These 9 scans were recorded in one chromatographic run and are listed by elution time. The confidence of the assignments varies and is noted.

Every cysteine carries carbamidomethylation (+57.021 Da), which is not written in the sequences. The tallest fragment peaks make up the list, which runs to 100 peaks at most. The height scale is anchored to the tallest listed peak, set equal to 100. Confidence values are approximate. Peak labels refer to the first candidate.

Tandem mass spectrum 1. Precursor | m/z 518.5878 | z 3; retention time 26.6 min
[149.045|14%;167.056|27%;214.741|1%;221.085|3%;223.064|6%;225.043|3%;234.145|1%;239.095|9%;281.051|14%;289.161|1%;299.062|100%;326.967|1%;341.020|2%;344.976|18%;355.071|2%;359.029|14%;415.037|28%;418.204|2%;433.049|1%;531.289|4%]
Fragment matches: 289.161 = y2 +NR, 418.204 = y3 +E, 531.289 = y4 +L
Peptide: INNHNNDSILENR selected as M+1, good, 85%; another sequence or form, speculative, 15%
Calculated monoisotopic mass: 1551.7390 Da
Bond coverage: 3 of 12
Species: Saccharomyces cerevisiae

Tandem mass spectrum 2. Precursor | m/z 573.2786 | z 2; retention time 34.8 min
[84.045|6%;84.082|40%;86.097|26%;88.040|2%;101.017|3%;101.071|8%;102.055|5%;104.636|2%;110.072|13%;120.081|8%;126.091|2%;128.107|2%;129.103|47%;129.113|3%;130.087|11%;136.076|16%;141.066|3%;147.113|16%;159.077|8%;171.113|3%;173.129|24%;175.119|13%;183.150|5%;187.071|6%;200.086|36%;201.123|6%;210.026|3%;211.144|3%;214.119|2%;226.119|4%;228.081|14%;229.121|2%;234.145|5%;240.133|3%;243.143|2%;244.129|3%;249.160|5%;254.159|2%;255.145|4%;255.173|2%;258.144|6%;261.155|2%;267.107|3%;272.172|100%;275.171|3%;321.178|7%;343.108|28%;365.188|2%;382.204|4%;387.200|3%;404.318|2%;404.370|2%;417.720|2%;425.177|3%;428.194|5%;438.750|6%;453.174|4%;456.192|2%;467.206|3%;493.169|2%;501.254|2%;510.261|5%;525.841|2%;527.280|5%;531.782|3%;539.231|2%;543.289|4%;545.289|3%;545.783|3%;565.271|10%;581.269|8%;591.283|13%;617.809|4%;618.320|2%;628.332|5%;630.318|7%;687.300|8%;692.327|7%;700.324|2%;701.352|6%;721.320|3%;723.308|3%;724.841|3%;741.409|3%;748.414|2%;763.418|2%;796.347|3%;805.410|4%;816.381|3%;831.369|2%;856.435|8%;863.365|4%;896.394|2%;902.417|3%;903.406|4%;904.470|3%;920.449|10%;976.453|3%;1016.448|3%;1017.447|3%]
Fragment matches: 147.113 = y1 +K, 275.171 = y2 +Q, 700.324 = y5 +DYF, 831.369 = y6 +M, 902.417 = y7 +A, 1016.448 = y8 +N, 243.143 = b2 +KN, 723.308 = b6, 129.103 = y1-H2O, 130.087 = y1-NH3, 258.144 = y2-NH3, 226.119 = b2-NH3, 428.194 = b4-NH3, 84.045 = Q-NH3 immonium, 84.082 = K-NH3 immonium, 88.040 = D immonium, 101.071 = Q immonium, 120.081 = F immonium, 136.076 = Y immonium, 1017.447 = y8 iso1
Peptide: KNAMDYFQK selected as M+1, good, 90%
Calculated monoisotopic mass: 1143.5383 Da
Bond coverage: 7 of 8
Species: Saccharomyces cerevisiae

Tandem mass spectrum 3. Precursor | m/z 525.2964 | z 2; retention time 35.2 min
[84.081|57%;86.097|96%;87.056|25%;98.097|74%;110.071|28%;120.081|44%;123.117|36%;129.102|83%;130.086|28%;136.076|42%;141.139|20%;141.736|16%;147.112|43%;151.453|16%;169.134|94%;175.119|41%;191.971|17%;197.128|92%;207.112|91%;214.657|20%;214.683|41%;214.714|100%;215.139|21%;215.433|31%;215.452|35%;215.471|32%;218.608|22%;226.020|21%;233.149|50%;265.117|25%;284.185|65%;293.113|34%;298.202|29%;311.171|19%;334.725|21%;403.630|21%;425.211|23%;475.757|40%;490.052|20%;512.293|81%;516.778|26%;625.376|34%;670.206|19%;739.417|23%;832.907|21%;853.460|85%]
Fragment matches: 175.119 = y1 +R, 512.293 = y4 +HSL, 625.376 = y5 +I, 739.417 = y6 +N, 853.460 = y7 +N, 197.128 = b2 +(+26)-VA, 311.171 = b3 +N, 425.211 = b4 +N, 98.097 = a1, 169.134 = a2, 516.778 = prec-NH3²⁺, 86.097 = L/I immonium, 87.056 = N immonium, 110.071 = H immonium
Peptide: (+26)-VANNIHSLR, fair, 65%; another sequence or form, speculative, 35%

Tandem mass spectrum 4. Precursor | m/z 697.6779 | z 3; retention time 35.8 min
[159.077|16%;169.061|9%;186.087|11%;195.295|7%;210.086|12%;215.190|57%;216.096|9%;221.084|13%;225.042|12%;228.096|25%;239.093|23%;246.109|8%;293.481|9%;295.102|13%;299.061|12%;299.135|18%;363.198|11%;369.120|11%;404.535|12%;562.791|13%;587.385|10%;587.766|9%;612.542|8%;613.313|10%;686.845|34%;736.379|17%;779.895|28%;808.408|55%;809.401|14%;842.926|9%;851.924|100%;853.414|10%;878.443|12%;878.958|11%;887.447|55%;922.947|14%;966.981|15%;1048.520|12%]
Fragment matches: 562.791 = y9²⁺, 613.313 = y10²⁺ +T, 686.845 = y11²⁺ +F, 736.379 = y12²⁺ +V, 779.895 = y13²⁺ +S, 808.408 = y14²⁺ +G, 851.924 = y15²⁺ +S, 887.447 = y16²⁺ +A, 922.947 = y17²⁺ +A, 159.077 = b2 +AS, 246.109 = b3 +S, 842.926 = y15-H2O²⁺, 878.443 = y16-H2O²⁺, 228.096 = b3-H2O, 299.135 = b4-H2O, 216.096 = int ASG
Peptide: ASSAASGSVFTPFNRPSHNR selected as M+1, firm, 99%
Calculated monoisotopic mass: 2089.0089 Da
Bond coverage: 10 of 19
Species: Saccharomyces cerevisiae

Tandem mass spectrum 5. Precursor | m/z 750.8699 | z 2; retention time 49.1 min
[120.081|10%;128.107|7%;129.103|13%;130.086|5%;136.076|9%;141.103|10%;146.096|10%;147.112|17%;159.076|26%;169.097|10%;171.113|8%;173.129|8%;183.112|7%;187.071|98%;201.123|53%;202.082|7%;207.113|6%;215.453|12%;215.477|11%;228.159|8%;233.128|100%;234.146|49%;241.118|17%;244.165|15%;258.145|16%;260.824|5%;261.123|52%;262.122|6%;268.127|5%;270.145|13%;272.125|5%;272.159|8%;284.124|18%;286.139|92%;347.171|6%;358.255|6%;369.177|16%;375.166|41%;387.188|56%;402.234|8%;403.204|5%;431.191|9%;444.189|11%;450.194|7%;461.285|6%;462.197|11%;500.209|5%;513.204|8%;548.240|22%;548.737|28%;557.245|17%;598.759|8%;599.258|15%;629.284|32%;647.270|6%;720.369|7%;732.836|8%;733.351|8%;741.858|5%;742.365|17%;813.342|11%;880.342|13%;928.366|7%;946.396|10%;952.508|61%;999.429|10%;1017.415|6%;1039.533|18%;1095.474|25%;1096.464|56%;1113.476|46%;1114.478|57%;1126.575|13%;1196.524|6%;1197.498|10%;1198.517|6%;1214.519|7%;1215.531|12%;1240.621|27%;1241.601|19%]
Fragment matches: 147.112 = y1 +K, 234.146 = y2 +S, 629.284 = y5 +HEE, 742.365 = y6 +L, 952.508 = y8 +PI, 1039.533 = y9 +S, 1126.575 = y10 +S, 1240.621 = y11 +N, 261.123 = b2 +(+26)-SF, 375.166 = b3 +N, 462.197 = b4 +S, 129.103 = y1-H2O, 130.086 = y1-NH3, 444.189 = b4-H2O, 233.128 = a2, 347.171 = a3, 741.858 = prec-H2O²⁺, 272.125 = int SSP, 461.285 = int PILH, 120.081 = F immonium
Peptide: (+26)-SFNSSPILHEESK, fair, 80%; another sequence or form, speculative, 20%

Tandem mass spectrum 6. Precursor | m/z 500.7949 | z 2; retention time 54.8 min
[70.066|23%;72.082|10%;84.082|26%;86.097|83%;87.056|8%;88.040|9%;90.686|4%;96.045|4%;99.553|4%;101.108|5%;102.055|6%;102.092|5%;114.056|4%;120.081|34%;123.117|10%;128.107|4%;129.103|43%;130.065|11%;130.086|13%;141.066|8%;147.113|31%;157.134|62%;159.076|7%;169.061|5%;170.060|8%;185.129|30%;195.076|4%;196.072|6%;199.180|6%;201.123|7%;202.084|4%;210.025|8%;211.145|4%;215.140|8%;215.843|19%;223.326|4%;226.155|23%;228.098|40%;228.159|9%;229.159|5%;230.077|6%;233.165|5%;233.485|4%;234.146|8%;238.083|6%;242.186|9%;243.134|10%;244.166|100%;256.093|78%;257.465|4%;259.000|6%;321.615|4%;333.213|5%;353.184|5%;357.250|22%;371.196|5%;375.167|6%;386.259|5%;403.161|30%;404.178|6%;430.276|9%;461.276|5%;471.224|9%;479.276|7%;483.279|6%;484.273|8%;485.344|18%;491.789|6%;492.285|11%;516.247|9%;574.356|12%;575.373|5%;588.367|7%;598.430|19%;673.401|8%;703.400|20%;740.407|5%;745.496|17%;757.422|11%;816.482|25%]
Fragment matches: 147.113 = y1 +K, 244.166 = y2 +P, 357.250 = y3 +L, 485.344 = y4 +K, 598.430 = y5 +I, 745.496 = y6 +F, 430.276 = y7²⁺ +N, 256.093 = b2 +(+26)-DN, 403.161 = b3 +F, 516.247 = b4 +I, 757.422 = b6 +KL, 129.103 = y1-H2O, 130.086 = y1-NH3, 226.155 = y2-H2O, 238.083 = b2-H2O, 114.056 = a1, 228.098 = a2, 375.167 = a3, 491.789 = prec-H2O²⁺, 492.285 = prec-NH3²⁺, 211.145 = int LP, 242.186 = int IK, 70.066 = P immonium, 84.082 = K-NH3 immonium, 86.097 = L/I immonium, 87.056 = N immonium, 88.040 = D immonium, 101.108 = K immonium, 120.081 = F immonium
Peptide: (+26)-DNFIKLPK, good, 85%; another sequence or form, speculative, 15%
Calculated monoisotopic mass: 999.5753 Da
Bond coverage: 7 of 7
Species: Saccharomyces cerevisiae

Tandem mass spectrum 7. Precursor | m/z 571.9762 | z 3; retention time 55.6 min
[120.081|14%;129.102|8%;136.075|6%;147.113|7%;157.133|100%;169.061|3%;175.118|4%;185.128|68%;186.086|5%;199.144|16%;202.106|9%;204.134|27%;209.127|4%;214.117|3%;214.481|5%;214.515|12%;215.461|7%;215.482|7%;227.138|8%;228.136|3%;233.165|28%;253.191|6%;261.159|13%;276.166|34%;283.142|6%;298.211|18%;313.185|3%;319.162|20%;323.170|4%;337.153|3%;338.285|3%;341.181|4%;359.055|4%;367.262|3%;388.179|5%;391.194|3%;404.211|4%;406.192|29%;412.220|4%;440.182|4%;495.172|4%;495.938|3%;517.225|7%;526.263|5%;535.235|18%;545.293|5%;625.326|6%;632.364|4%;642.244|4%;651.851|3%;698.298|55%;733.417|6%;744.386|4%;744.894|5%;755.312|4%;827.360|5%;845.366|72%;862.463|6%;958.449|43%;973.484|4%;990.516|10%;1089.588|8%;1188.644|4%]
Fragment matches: 175.118 = y1 +R, 276.166 = y2 +T, 391.194 = y3 +D, 632.364 = y5 +LK, 733.417 = y6 +T, 862.463 = y7 +E, 990.516 = y8 +Q, 1089.588 = y9 +V, 545.293 = y9²⁺, 1188.644 = y10 +V, 651.851 = y11²⁺ +N, 744.386 = y13²⁺ +NA, 227.138 = b2 +(+26)-LS, 341.181 = b3 +N, 412.220 = b4 +A, 526.263 = b5 +N, 625.326 = b6 +V, 973.484 = y8-NH3, 209.127 = b2-H2O, 323.170 = b3-H2O, 199.144 = a2, 313.185 = a3, 744.894 = y13²⁺ iso1
Peptide: (+26)-LSNANVVQETLKDTR, good, 85%; another sequence or form, speculative, 15%
Calculated monoisotopic mass: 1712.9057 Da
Bond coverage: 12 of 14
Species: Saccharomyces cerevisiae

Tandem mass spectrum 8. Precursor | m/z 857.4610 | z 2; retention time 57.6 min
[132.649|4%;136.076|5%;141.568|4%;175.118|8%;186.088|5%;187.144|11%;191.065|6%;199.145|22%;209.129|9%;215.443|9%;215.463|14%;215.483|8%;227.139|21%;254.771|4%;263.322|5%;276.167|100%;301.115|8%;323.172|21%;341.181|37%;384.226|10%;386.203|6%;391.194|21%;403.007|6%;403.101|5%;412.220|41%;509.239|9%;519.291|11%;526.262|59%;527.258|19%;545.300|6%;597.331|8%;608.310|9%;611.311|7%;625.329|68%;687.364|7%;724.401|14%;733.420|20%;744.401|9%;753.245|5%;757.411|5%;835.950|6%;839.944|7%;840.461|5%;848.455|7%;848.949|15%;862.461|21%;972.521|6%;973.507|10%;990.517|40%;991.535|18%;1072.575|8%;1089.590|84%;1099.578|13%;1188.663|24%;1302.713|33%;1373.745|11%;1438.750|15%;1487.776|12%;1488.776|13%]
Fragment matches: 175.118 = y1 +R, 276.167 = y2 +T, 391.194 = y3 +D, 519.291 = y4 +K, 733.420 = y6 +TL, 862.461 = y7 +E, 990.517 = y8 +Q, 1089.590 = y9 +V, 545.300 = y9²⁺, 1188.663 = y10 +V, 1302.713 = y11 +N, 1373.745 = y12 +A, 687.364 = y12²⁺, 1487.776 = y13 +N, 744.401 = y13²⁺, 227.139 = b2 +(+26)-LS, 341.181 = b3 +N, 412.220 = b4 +A, 526.262 = b5 +N, 625.329 = b6 +V, 724.401 = b7 +V, 1438.750 = b13, 972.521 = y8-H2O, 973.507 = y8-NH3, 1072.575 = y9-NH3, 209.129 = b2-H2O, 323.172 = b3-H2O, 509.239 = b5-NH3, 608.310 = b6-NH3, 199.145 = a2, 384.226 = a4, 848.455 = prec-H2O²⁺, 848.949 = prec-NH3²⁺, 186.088 = int NA, 1488.776 = y13 iso1
Peptide: (+26)-LSNANVVQETLKDTR, good, 85%; another sequence or form, speculative, 15%
Calculated monoisotopic mass: 1712.9057 Da
Bond coverage: 12 of 14
Species: Saccharomyces cerevisiae

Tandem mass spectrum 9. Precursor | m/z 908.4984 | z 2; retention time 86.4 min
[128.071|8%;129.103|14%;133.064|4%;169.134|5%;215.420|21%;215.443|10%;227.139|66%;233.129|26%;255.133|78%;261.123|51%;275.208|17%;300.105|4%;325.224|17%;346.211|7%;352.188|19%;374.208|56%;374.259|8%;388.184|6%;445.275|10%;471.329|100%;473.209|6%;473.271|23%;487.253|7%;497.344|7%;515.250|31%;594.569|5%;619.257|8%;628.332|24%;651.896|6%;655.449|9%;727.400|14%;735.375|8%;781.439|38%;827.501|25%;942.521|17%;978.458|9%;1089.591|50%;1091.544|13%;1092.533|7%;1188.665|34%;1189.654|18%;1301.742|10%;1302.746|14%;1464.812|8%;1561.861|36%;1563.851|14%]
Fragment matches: 275.208 = y2 +KK, 471.329 = y4 +PV, 655.449 = y6 +AI, 827.501 = y8 +GD, 942.521 = y9 +D, 1089.591 = y10 +F, 1188.665 = y11 +V, 1301.742 = y12 +L, 1464.812 = y13 +Y, 1561.861 = y14 +P, 781.439 = y14²⁺, 255.133 = b2 +(+26)-VE, 352.188 = b3 +P, 515.250 = b4 +Y, 628.332 = b5 +L, 727.400 = b6 +V, 129.103 = y1-H2O, 227.139 = a2, 487.253 = a4, 233.129 = int PY-CO, 261.123 = int PY, 325.224 = int PVK, 374.208 = int PYL, 735.375 = int PYLVFD, 1302.746 = y12 iso1
Peptide: (+26)-VEPYLVFDGDAIPVKK, good, 85%; another sequence or form, speculative, 15%
Calculated monoisotopic mass: 1814.9818 Da
Bond coverage: 10 of 15
Species: Saccharomyces cerevisiae

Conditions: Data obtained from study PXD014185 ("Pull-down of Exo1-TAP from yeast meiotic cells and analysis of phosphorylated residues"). Sample origin: Saccharomyces cerevisiae. Study of how the Cdc5 kinase phosphorylates the nuclease Exo1 during meiotic recombination in budding yeast. TAP-tagged Exo1 was pulled down from synchronous ndt80-deleted meiotic cells after induction of CDC5, and the gel band was analysed to map phosphorylated residues. For digestion, trypsin was used. Instrument: Q Exactive HF-X (fragmentation by HCD).